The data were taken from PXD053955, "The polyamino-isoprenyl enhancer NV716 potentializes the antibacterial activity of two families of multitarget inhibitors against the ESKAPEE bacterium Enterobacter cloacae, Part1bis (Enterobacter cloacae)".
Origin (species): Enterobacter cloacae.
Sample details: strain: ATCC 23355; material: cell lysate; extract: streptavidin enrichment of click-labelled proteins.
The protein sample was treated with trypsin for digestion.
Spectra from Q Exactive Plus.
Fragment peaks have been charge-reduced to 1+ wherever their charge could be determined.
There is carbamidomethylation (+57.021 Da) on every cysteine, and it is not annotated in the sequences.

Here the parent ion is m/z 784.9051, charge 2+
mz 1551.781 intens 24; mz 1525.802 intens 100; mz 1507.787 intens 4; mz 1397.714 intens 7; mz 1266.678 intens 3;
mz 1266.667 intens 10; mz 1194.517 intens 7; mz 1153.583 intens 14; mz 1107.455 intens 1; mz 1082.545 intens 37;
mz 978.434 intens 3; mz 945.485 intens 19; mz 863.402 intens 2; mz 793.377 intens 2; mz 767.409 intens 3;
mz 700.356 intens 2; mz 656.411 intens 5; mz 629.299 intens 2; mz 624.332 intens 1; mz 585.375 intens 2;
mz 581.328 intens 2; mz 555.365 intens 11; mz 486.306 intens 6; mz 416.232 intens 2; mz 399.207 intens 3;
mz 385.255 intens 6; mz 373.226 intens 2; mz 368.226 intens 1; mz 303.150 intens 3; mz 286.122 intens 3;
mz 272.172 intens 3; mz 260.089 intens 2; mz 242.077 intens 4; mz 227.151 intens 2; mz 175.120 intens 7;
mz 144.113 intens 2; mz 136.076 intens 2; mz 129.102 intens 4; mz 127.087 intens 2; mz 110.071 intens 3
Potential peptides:
* K[+43.0058]MLAHCEAVTPIR (weak, 45%)
* [+43.0058]-KMLAHCEAVTPIR (weak, 45%)
The site of the modification is ambiguous.
Fragment matches for the first candidate:
- 110.071: imm H
- 144.113: a1
- 175.120: y1
- 286.122: b2-NH3
- 303.150: b2
- 368.226: y3-NH3
- 385.255: y3
- 399.207: b3-NH3
- 416.232: b3
- 486.306: y4
- 585.375: y5
- 624.332: b5
- 656.411: y6
- 945.485: y8
- 1082.545: y9
- 1153.583: y10
- 1266.667: y11
- 1397.714: y12